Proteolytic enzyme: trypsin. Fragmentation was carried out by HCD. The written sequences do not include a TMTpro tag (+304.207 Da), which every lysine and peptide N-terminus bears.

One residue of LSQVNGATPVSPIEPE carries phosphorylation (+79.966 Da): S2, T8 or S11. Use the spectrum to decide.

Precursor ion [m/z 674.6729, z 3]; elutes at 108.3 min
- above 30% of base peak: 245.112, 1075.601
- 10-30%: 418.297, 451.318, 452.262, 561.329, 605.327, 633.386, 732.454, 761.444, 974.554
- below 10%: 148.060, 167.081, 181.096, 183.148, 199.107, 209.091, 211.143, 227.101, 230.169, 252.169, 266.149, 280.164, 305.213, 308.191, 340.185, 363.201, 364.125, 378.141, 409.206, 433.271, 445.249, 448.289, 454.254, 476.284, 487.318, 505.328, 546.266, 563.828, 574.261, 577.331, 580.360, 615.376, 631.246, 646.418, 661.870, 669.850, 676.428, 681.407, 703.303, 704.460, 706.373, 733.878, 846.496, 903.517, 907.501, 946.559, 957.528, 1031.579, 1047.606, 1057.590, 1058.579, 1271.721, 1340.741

A modification at S11 accounts for b8 at 1075.601 and b10 at 1271.721, whereas one at T8 does not. S11 accounts for b3 at 633.386, b7 at 974.554 and b8 at 1075.601, which S2 cannot do. The site is S11: LSQVNGATPVS[+79.9663]PIEPE.

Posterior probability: 99%
Explained peaks: 245.112 is y2 | 1075.601 is b8 | 633.386 is b3 | 974.554 is b7 | 732.454 is b4 | 418.297 is b1 | 846.496 is b5 | 364.125 is internal-PVS[+79.9663] | 903.517 is b6 | 703.303 is internal-PVS[+79.9663]PIE | 340.185 is internal-PIE | 183.148 is internal-PI-CO | 1058.579 is b8-NH3 | 1057.590 is b8-H2O | 148.060 is y1 | 505.328 is b2 | 227.101 is y2-H2O | 574.261 is internal-PVS[+79.9663]PI | 615.376 is b3-H2O | 378.141 is internal-S[+79.9663]PI | 211.143 is internal-PI | 1340.741 is b11-H3PO4 | 946.559 is a7 | 199.107 is internal-TP | 305.213 is intact tag | 181.096 is internal-TP-H2O | 1047.606 is a8 | 704.460 is a4 | 487.318 is b2-H2O | 1271.721 is b10 | 957.528 is b7-NH3